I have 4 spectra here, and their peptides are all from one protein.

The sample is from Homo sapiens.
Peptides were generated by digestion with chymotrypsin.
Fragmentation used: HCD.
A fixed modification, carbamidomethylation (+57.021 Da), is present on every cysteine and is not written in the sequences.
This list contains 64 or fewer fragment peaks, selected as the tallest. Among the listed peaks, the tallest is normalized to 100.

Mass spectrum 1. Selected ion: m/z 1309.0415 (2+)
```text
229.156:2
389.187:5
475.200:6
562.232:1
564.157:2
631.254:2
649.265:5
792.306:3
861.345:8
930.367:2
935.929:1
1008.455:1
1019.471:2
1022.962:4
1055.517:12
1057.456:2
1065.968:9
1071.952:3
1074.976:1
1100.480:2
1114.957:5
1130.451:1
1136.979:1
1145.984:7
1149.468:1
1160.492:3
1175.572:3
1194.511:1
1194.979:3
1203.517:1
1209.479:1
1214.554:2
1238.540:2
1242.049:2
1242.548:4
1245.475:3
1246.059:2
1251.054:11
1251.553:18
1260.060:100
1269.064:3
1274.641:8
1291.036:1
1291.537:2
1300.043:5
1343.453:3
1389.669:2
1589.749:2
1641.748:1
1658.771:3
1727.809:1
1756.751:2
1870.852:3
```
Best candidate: AKCDSSPDS[+79.9663]AEDVRKVCQDCPL
Assignment confidence: 0.99
Fragment annotation: 229.156 = y2 | 389.187 = y3 | 475.200 = b4 | 562.232 = b5 | 564.157 = internal-CQDC | 631.254 = b6-H2O | 649.265 = b6 | 792.306 = y6 | 861.345 = b8 | 930.367 = b9-H3PO4 | 935.929 = y16-H3PO4(2+) | 1008.455 = b18-H3PO4(2+) | 1019.471 = y8 | 1022.962 = y18-H3PO4(2+) | 1065.968 = b19-H3PO4(2+) | 1071.952 = y18(2+) | 1114.957 = b19(2+) | 1130.451 = b11-H3PO4 | 1145.984 = b20-H3PO4(2+) | 1160.492 = y20-H3PO4(2+) | 1175.572 = y9 | 1194.511 = b21-H3PO4(2+) | 1194.979 = b20(2+) | 1209.479 = y20(2+) | 1245.475 = b12-H3PO4 | 1260.060 = p-H3PO4(2+) | 1274.641 = y10 | 1300.043 = p-H2O(2+) | 1343.453 = b12 | 1389.669 = y11 | 1589.749 = y13 | 1658.771 = y14-H3PO4 | 1727.809 = b16-H3PO4 | 1756.751 = y14 | 1870.852 = y16-H3PO4

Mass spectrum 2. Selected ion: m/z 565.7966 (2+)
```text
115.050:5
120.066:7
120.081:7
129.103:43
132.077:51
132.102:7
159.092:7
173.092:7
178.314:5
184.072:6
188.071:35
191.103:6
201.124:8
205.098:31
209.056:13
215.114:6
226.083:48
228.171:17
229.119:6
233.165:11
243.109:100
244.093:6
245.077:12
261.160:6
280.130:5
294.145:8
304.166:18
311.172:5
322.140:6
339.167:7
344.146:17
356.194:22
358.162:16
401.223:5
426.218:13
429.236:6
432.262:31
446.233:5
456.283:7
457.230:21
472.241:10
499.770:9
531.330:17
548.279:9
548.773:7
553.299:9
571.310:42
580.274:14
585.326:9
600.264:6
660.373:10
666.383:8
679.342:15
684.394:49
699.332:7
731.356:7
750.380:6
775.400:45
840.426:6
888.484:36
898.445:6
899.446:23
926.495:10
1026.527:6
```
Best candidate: NQIDEVKVW
Assignment confidence: 0.99
Fragment annotation: 159.092 = imm(W) | 201.124 = internal-ID-CO | 205.098 = y1 | 215.114 = a2 | 226.083 = b2-NH3 | 228.171 = internal-VK | 229.119 = internal-ID | 243.109 = b2 | 245.077 = internal-DE | 304.166 = y2 | 339.167 = b3-NH3 | 344.146 = internal-DEV | 356.194 = b3 | 358.162 = internal-IDE | 432.262 = y3 | 456.283 = internal-EVKV | 457.230 = internal-IDEV | 472.241 = internal-DEVK | 499.770 = y8-H2O(2+) | 531.330 = y4 | 600.264 = b5 | 660.373 = y5 | 699.332 = b6 | 775.400 = y6 | 888.484 = y7 | 926.495 = b8

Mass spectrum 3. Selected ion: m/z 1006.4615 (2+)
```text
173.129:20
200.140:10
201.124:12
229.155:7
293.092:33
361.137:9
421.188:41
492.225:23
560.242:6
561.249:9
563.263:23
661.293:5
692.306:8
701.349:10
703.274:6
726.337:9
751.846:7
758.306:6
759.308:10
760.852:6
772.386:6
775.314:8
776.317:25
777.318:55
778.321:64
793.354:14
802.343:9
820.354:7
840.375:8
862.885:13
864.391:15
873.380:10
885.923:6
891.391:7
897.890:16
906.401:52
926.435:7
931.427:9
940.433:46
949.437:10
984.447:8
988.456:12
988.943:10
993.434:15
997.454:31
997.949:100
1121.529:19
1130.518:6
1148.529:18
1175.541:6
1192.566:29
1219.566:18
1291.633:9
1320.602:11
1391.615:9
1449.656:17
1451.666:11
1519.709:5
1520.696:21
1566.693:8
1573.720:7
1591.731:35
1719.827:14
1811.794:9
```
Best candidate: TVSGTDCVAKEATEAAKCN
Assignment confidence: 0.99
Fragment annotation: 173.129 = a2 | 200.140 = internal-AK | 201.124 = b2 | 293.092 = y2 | 361.137 = internal-SGTD | 421.188 = y3 | 492.225 = y4 | 561.249 = b6 | 563.263 = y5 | 692.306 = y6 | 703.274 = b7-H2O | 726.337 = y13(2+) | 751.846 = b15-H2O(2+) | 760.852 = b15(2+) | 793.354 = y7 | 802.343 = b8-H2O | 820.354 = b8 | 862.885 = y16(2+) | 864.391 = y8 | 873.380 = b9-H2O | 891.391 = b9 | 897.890 = y17-NH3(2+) | 906.401 = y17(2+) | 931.427 = b18-H2O(2+) | 940.433 = b18(2+) | 993.434 = y9 | 997.454 = p-H2O(2+) | 997.949 = p-NH3(2+) | 1121.529 = y10 | 1130.518 = b11-H2O | 1148.529 = b11 | 1175.541 = y11-NH3 | 1192.566 = y11 | 1219.566 = b12 | 1291.633 = y12 | 1449.656 = b14 | 1451.666 = y13 | 1520.696 = b15 | 1566.693 = y14 | 1573.720 = b16-H2O | 1591.731 = b16 | 1719.827 = b17 | 1811.794 = y17

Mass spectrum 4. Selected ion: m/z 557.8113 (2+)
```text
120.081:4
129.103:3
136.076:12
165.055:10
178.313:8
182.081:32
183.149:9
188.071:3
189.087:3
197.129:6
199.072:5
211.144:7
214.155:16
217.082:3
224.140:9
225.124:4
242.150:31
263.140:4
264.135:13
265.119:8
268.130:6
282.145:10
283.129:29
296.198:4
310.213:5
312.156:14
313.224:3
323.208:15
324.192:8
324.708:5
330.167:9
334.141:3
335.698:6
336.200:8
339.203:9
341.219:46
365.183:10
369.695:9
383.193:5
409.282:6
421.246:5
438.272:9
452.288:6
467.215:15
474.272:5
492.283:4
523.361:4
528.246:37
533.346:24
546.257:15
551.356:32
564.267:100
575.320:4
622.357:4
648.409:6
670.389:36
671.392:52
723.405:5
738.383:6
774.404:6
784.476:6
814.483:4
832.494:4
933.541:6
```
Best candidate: QLVPLPPSTY
Assignment confidence: 0.99
Fragment annotation: 136.076 = imm(Y) | 182.081 = y1 | 183.149 = internal-PL-CO | 189.087 = internal-ST | 197.129 = internal-VP | 211.144 = internal-PL | 214.155 = a2 | 224.140 = b2-H2O | 225.124 = b2-NH3 | 242.150 = b2 | 264.135 = internal-PPS-H2O | 265.119 = y2-H2O | 282.145 = internal-PPS | 283.129 = y2 | 310.213 = internal-LVP | 313.224 = a3 | 323.208 = b3-H2O | 324.192 = b3-NH3 | 341.219 = b3 | 383.193 = internal-PPST | 421.246 = b4-NH3 | 438.272 = b4 | 467.215 = y4 | 492.283 = internal-PLPPS | 523.361 = a5 | 533.346 = b5-H2O | 546.257 = y5-H2O | 551.356 = b5 | 564.267 = y5 | 648.409 = b6 | 774.404 = y7 | 814.483 = b8-H2O | 832.494 = b8 | 933.541 = b9

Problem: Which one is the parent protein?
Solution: Alpha-2-HS-glycoprotein (AHSG, P02765).

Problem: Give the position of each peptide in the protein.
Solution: NQIDEVKVW (61-69), AKCDSSPDSAEDVRKVCQDCPL (130-151), QLVPLPPSTY (189-198), TVSGTDCVAKEATEAAKCN (202-220).

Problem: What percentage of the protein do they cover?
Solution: 16%, that is 60 of 367 residues.